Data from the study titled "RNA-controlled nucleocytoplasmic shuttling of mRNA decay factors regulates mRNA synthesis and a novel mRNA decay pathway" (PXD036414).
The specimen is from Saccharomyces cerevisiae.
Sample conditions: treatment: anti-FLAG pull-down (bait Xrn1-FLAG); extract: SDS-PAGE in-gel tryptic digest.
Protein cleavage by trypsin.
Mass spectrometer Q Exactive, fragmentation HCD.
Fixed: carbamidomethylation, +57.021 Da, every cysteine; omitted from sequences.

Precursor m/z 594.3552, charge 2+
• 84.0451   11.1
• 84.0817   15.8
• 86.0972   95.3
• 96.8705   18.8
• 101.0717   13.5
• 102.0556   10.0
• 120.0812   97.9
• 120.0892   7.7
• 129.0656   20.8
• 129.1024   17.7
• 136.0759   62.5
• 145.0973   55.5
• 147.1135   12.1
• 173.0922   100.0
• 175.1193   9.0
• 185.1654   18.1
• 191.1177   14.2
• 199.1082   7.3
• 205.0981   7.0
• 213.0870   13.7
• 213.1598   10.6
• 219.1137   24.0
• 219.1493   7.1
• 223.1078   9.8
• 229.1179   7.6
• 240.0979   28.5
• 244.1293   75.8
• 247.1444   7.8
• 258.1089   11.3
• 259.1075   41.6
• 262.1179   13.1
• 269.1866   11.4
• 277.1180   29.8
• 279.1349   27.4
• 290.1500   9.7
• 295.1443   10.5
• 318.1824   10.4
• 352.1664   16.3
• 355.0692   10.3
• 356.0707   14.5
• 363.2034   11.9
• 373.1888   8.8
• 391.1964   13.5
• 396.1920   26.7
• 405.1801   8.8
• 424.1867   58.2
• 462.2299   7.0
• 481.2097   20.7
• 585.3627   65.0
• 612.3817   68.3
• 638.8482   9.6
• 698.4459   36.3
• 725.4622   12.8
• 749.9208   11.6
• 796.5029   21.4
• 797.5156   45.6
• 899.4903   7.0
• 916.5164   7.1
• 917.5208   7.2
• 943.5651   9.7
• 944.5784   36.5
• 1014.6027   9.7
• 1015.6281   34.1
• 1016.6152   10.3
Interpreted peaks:
mz,ion
84.0451,E-H2O immonium
84.0817,K-NH3 immonium
86.0972,L/I immonium
102.0556,E immonium
120.0812,F immonium
129.1024,y1-H2O
145.0973,a2
147.1135,y1
173.0922,b2
185.1654,int VI-CO
191.1177,int AF-CO
213.1598,int VI
219.1137,int AF
219.1493,int FV-CO
244.1293,b3
247.1444,int FV
290.1500,int AAF
318.1824,int AFV
363.2034,a4
373.1888,b4-H2O
391.1964,b4
585.3627,y5
698.4459,y6
797.5156,y7
944.5784,y8
1015.6281,y9
Best candidate: TAAFVIPVLEK - near certain, 99%
Modified residues: none | Molecular formula: C57H94N12O15 | Precursor mass error: -0.3 ppm | Intensity explained: 55% | Bonds covered: 6 of 10 | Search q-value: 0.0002 | Protein's organism: Saccharomyces cerevisiae | Residues whose order the peaks leave open: T1-A2, P7-E10